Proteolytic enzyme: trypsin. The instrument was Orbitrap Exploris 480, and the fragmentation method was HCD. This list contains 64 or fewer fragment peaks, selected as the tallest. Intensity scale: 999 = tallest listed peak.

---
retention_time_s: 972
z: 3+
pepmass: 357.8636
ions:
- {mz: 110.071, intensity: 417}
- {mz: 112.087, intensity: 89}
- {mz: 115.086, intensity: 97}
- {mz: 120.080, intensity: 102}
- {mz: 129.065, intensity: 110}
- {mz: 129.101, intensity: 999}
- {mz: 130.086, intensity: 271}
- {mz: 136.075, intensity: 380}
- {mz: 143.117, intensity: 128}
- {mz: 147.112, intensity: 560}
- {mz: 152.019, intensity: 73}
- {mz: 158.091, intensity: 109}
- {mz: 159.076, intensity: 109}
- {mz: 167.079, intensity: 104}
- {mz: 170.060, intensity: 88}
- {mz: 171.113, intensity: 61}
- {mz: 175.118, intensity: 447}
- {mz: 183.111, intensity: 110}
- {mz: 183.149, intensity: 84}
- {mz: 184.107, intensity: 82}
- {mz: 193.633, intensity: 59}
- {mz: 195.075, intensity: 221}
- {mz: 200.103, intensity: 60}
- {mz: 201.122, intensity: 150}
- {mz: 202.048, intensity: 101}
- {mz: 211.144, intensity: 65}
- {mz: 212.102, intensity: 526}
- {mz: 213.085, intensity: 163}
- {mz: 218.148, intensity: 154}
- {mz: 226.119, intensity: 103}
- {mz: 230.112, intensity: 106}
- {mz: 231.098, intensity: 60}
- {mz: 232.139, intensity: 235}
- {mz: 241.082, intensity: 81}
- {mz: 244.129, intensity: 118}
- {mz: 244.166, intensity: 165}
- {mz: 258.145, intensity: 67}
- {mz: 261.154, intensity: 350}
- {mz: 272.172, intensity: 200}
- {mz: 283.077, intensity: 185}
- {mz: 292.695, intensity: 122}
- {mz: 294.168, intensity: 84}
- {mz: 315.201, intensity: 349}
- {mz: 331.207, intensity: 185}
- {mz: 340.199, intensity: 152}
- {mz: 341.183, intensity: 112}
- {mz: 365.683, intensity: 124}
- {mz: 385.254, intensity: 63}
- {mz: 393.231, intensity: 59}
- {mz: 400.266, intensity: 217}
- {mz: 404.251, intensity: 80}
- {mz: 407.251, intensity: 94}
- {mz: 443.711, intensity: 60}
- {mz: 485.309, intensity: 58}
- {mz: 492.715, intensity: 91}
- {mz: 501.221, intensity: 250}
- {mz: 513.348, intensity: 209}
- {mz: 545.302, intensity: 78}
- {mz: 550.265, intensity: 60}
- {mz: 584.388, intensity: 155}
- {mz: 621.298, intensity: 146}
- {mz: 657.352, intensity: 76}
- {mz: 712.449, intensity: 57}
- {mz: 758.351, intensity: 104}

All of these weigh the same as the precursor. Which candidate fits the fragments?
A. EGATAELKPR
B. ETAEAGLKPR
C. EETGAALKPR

Best fit: C

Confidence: 99%
Annotated peaks: Imm-R-NH3 = 112.087, y1-NH3 = 158.091, y1 = 175.118, a2 = 231.098, b2-H2O = 241.082, y2 = 272.172, y5²⁺ = 292.695, y3 = 400.266, y8²⁺ = 407.251, y4 = 513.348, y5 = 584.388, y7 = 712.449
Probably mixed in: YRTEAHQDVVGR (4+, m/z 358.43): y2 = 232.139, y3 = 331.207, y5 = 545.302, b4 = 550.265, b5 = 621.298